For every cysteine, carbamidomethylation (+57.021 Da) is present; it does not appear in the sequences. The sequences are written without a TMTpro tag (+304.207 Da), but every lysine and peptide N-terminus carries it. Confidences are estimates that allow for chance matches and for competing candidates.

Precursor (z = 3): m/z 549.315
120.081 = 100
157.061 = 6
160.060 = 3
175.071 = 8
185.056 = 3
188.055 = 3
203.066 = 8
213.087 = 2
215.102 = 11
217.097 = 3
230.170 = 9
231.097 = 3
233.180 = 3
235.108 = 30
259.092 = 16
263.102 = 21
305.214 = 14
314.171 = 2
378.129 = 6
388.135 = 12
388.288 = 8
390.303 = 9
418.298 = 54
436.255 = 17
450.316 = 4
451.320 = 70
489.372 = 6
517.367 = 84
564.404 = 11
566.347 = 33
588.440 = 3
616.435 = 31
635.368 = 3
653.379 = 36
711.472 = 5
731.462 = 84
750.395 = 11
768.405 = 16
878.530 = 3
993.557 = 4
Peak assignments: 120.08 (immonium F) | 175.07 (internal DS-CO) | 185.06 (internal DS-H2O) | 203.07 (internal DS) | 215.10 (internal VD) | 235.11 (internal DF-CO) | 263.10 (internal DF) | 305.21 (whole tag) | 314.17 (internal VVD) | 378.13 (internal DFD) | 390.30 (a(1)) | 418.30 (b(1)) | 451.32 (y(1)) | 489.37 (a(2)) | 517.37 (b(2)) | 566.35 (y(2)) | 588.44 (a(3)) | 616.44 (b(3)) | 635.37 (y(3)-H2O) | 653.38 (y(3)) | 731.46 (b(4)) | 750.40 (y(4)-H2O) | 768.41 (y(4)) | 878.53 (b(5)) | 993.56 (b(6))
Candidate: LVVDFDSDK
Confidence: 99%
Other contenders: n/a
PTMs: only the fixed ones
Chemical formula: C62[13C]14H122N12[15N]4O23
Matched intensity: 86%
Cleavages seen: 8 of 8
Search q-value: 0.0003
From protein: Protein-glutamine gamma-glutamyltransferase 2 (TGM2, A0A9F3QUC0)
Residues: 603-611
Species: Python bivittatus
Measured neutral mass: 1644.923 Da

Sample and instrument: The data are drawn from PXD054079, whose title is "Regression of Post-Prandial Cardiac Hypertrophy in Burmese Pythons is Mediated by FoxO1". The sample was obtained from Python bivittatus. Experimental condition: material: heart ventricle tissue; mixed: pooled feeding timepoints (TMT multiplex). The protease used was trypsin. Analysis was carried out on Q Exactive HF-X. Fragment peaks have been charge-reduced to 1+ wherever their charge could be determined.